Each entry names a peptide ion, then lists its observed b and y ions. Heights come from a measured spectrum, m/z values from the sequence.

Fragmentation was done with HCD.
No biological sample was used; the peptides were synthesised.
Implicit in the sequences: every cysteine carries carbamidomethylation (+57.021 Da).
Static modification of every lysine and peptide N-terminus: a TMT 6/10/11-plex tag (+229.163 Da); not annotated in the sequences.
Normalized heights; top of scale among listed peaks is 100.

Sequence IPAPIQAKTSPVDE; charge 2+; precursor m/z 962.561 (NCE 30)
343.254|100 (b1)
440.307|2 (b2)
459.209|7 (y4)
511.344|13 (b3)
546.241|1 (y5)
639.421|5 (b8^2+)
689.945|5 (b9^2+)
707.393|8 (y11^2+)
721.481|2 (b5)
733.461|14 (b10^2+)
742.912|1 (y12^2+)
791.438|25 (y13^2+)
831.521|7 (b12^2+)
849.540|2 (b6)
889.035|26 (b13^2+)
920.577|1 (b7)
1004.546|3 (y7)
1075.583|2 (y8)
1203.642|2 (y9)
1413.779|4 (y11)
1581.869|10 (y13)

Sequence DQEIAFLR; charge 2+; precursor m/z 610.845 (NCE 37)
175.119|85 (y1)
288.203|9 (y2)
345.197|35 (b1)
435.271|6 (y3)
473.256|16 (b2)
506.309|12 (y4)
602.298|83 (b3)
619.393|28 (y5)
715.382|54 (b4)
748.435|8 (y6)
786.419|100 (b5)
876.494|56 (y7)
933.488|45 (b6)
1046.572|16 (b7)

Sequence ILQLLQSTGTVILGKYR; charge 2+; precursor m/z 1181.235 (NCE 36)
175.119|10 (y1)
343.254|60 (b1)
456.338|60 (b2)
584.397|100 (b3)
697.481|83 (b4)
752.462|13 (y4)
810.565|60 (b5)
865.546|20 (y5)
938.624|33 (b6)
1010.112|20 (y16^2+)
1025.656|23 (b7)
1077.698|10 (y7)
1126.703|7 (b8)
1235.767|23 (y9)
1336.815|17 (y10)
1423.847|53 (y11)
1551.906|43 (y12)
1664.990|33 (y13)
1778.074|17 (y14)